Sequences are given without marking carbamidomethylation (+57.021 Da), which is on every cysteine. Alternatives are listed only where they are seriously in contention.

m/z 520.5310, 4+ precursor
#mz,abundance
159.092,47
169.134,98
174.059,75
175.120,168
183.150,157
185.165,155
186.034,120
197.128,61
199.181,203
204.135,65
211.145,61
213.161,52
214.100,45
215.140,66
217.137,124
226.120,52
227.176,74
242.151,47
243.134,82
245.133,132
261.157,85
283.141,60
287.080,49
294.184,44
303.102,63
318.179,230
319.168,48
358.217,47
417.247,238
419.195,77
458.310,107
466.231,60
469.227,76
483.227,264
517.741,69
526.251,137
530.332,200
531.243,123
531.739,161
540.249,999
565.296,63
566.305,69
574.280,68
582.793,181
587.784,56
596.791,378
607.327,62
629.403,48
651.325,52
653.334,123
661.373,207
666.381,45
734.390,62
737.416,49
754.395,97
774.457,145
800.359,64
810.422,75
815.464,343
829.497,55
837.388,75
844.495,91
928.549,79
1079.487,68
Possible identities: {"ELRDHADQNILIMLVGNK": "confident, 99%"}
Modified residues: none | Molecular formula: C89H151N27O28S | Calculated mass: 2078.0943 Da | Precursor error: +0.3 ppm | Bonds covered: 12 of 17 | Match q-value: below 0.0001
Ion assignments:
261.157: y_2
318.179: y_3
417.247: y_4
530.332: y_5
661.373: y_6
774.457: y_7
243.134: b_2
651.325: b_5
837.388: b_7
419.195: b_7++
483.227: b_8++
1079.487: b_9
540.249: b_9++
596.791: b_10++
653.334: b_11++
531.243: b_9-H2O++
531.739: b_9-NH3++
587.784: b_10-H2O++
215.140: a_2
185.165: int(LV-CO)
199.181: int(IL-CO)
213.161: int(LV)
217.137: int(IM-CO)
227.176: int(IL)
245.133: int(IM)
358.217: int(LIM)

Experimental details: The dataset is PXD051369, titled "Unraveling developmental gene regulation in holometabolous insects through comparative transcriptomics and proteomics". Source species: Bombyx mori. Sample details: material: whole animal; time: pupa, day 3 post-pupation; stage: pupa. Digestion: trypsin. Spectra from Orbitrap Exploris 480, fragmentation method HCD.